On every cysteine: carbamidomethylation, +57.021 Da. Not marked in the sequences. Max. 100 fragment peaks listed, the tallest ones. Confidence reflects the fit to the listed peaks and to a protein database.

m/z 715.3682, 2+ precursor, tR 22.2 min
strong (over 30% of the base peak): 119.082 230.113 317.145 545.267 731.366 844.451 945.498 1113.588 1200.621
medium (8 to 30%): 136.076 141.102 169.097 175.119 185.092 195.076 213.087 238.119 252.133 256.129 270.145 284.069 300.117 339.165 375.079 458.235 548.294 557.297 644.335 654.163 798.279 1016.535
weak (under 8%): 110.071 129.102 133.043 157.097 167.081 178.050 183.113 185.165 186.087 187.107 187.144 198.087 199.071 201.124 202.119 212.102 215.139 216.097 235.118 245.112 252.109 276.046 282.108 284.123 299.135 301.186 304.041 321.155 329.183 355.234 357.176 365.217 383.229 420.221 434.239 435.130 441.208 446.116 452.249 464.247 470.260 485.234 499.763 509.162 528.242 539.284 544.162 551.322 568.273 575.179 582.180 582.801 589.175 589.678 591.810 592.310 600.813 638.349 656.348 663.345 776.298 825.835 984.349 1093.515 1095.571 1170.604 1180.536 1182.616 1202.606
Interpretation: TQSPATLSVSPGER (firm)
Monoisotopic mass: 1428.7209 Da
Precursor mass error: +0.7 ppm
Intensity explained: 76%
Cleavages seen: 10 of 13
Observed mass: 1428.722 Da
Residues the ladder does not order: T1-Q2, P11-E13
Interpreted peaks: 141.102 -> int(PA-CO) | 157.097 -> int(SP-CO) | 167.081 -> int(SP-H2O) | 169.097 -> int(PA) | 175.119 -> y1 | 183.113 -> int(LS-H2O) | 185.092 -> int(SP) | 187.107 -> int(SV) | 187.144 -> int(TL-CO) | 198.087 -> int(QS-H2O) | 201.124 -> int(LS) | 202.119 -> a2 | 212.102 -> b2-H2O | 213.087 -> b2-NH3 | 215.139 -> int(TL) | 216.097 -> int(QS) | 230.113 -> b2 | 238.119 -> int(SPA-H2O) | 252.133 -> int(PAT-H2O) | 256.129 -> int(SPA) | 270.145 -> int(PAT) | 284.123 -> int(PGE) | 299.135 -> b3-H2O | 300.117 -> b3-NH3 | 317.145 -> b3 | 357.176 -> int(SPAT) | 383.229 -> int(PATL) | 441.208 -> y4-NH3 | 458.235 -> y4 | 464.247 -> y9-H2O²⁺ | 470.260 -> int(PATLS) | 485.234 -> b5 | 499.763 -> y10-H2O²⁺ | 528.242 -> y5-NH3 | 545.267 -> y5 | 548.294 -> y11-H2O²⁺ | 557.297 -> y11²⁺ | 568.273 -> b6-H2O | 591.810 -> y12-H2O²⁺ | 592.310 -> y12-H2O²⁺ isotope | 600.813 -> y12²⁺ | 644.335 -> y6 | 731.366 -> y7 | 844.451 -> y8 | 945.498 -> y9 | 1016.535 -> y10 | 1095.571 -> y11-H2O | 1113.588 -> y11 | 1182.616 -> y12-H2O | 1200.621 -> y12

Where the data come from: Origin (species): Homo sapiens. Conditions of this sample: material: urine; clinical group: healthy; extract: protein fraction (ultrafiltration retentate, digested); fraction: fraction 3-5; method: LC-MS/MS, Q Exactive. The technique used to fragment the peptides was HCD.